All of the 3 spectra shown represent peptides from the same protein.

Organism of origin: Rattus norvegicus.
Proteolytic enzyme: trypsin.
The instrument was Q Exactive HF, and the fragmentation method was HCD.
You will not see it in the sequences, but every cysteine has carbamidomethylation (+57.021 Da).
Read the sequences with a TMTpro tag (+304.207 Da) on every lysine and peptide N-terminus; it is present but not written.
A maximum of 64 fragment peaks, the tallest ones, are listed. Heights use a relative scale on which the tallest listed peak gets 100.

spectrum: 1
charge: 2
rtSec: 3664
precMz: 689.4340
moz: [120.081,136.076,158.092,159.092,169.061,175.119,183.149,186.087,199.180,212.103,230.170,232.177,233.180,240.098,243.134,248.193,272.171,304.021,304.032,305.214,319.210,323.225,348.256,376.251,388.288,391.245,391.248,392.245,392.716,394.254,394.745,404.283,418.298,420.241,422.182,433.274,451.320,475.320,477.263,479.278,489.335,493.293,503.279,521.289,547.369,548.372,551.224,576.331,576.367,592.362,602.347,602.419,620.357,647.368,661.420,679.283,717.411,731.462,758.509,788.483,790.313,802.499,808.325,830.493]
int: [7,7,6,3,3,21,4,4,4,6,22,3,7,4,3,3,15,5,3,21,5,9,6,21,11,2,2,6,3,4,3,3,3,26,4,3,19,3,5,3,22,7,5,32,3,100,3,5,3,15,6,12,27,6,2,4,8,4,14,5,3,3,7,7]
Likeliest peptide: DTVPIPK - 99%
Fragment ions:
548.372 y_2
521.289 b_2
620.357 b_3
420.241 b_1
305.214 intact tag
451.320 y_1
592.362 a_3
758.509 y_4
717.411 b_4
830.493 b_5
493.293 a_2
602.347 b_3-18
392.245 a_1
503.279 b_2-18
802.499 a_5

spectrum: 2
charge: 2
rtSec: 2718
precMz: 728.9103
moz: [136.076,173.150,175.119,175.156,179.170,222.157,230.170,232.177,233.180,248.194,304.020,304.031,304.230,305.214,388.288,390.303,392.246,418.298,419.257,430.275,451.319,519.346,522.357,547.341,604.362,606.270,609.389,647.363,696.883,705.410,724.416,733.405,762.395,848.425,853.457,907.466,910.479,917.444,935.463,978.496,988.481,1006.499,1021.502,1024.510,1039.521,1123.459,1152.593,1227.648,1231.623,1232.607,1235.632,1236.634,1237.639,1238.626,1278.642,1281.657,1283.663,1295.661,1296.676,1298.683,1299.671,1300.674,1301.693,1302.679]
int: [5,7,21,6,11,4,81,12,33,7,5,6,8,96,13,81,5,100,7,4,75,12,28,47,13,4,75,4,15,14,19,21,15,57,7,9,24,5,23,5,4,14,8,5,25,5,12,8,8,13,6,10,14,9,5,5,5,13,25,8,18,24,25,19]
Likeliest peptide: IEGEDSAK - 99%
Fragment ions:
418.298 b_1
305.214 intact tag
390.303 a_1
609.389 y_3
451.319 y_1
848.425 b_5
547.341 b_2
522.357 y_2
1039.521 y_7
910.479 y_6
935.463 b_6
733.405 b_4
724.416 y_4
1006.499 b_7
705.410 a_4
604.362 b_3
519.346 a_2
907.466 a_6
1021.502 y_7-18
853.457 y_5
988.481 b_7-18

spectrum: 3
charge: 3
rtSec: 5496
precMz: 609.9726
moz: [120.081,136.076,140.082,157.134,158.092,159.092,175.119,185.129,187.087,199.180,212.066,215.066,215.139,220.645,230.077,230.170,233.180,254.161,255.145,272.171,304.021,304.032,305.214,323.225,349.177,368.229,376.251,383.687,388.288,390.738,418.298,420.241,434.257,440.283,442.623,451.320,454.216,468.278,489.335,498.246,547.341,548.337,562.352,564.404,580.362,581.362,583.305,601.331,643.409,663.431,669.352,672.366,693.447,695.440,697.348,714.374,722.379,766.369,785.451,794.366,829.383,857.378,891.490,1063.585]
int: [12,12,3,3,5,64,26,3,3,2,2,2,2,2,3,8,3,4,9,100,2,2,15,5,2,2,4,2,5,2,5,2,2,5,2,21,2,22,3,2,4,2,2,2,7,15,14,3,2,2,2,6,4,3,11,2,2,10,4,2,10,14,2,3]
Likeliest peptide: YDNCWLALTDPR - 99%
Fragment ions:
272.171 y_2
159.092 imm. W
175.119 y_1
468.278 b_1
305.214 intact tag
857.378 b_4
583.305 b_2
136.076 imm. Y
697.348 b_3
829.383 a_4
255.145 y_2-17
672.366 y_6
440.283 a_1
158.092 y_1-17
254.161 y_2-18
785.451 y_7
230.077 int(DN)
157.134 int(LA-28)
601.331 y_5
185.129 int(LA)
669.352 a_3
454.216 y_11^3
215.139 int(LT)

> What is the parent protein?
Phosphoenolpyruvate carboxykinase, cytosolic [GTP] (Pck1, P07379).

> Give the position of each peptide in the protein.
YDNCWLALTDPR (72-83), DTVPIPK (101-107), IEGEDSAK (544-551).

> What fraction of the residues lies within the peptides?
4% of the sequence (27 out of 622 residues).